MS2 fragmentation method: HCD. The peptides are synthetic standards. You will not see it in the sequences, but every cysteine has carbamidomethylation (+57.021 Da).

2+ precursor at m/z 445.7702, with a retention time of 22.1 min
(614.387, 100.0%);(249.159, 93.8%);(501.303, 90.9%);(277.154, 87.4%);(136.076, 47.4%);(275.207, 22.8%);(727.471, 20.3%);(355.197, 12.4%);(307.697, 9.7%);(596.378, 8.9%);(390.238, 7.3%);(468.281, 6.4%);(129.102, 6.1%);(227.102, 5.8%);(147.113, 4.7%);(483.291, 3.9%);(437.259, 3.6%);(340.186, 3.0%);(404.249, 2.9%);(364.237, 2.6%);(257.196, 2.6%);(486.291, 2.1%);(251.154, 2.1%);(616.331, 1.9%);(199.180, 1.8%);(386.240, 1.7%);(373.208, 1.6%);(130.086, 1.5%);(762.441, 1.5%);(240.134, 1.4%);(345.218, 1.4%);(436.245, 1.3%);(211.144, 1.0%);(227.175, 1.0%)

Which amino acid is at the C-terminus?
Lysine [K].

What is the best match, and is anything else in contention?
YLLPEKK
Estimated confidence: very high

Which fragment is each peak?
129.102 [y1-H2O] | 130.086 [y1-NH3] | 136.076 [imm. Y] | 147.113 [y1] | 199.180 [int. LL-CO] | 211.144 [int. LP] | 227.102 [int. PE] | 227.175 [int. LL] | 249.159 [a2] | 251.154 [y4^2] | 257.196 [y2-H2O] | 275.207 [y2] | 277.154 [b2] | 307.697 [y5^2] | 340.186 [int. LPE] | 355.197 [int. PEK] | 364.237 [y6^2] | 386.240 [y3-H2O] | 390.238 [b3] | 404.249 [y3] | 437.259 [p-NH3^2] | 468.281 [int. LPEK] | 483.291 [y4-H2O] | 501.303 [y4] | 596.378 [y5-H2O] | 614.387 [y5] | 616.331 [b5] | 727.471 [y6]

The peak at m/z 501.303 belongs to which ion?
The peak at m/z 501.303 is assigned to y4, which represents the last 4 residues (PEKK), charge 1+.

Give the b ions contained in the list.
b2, b3 and b5.

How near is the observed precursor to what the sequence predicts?
With a calculated m/z of 445.7709, the error comes to -1.6 ppm.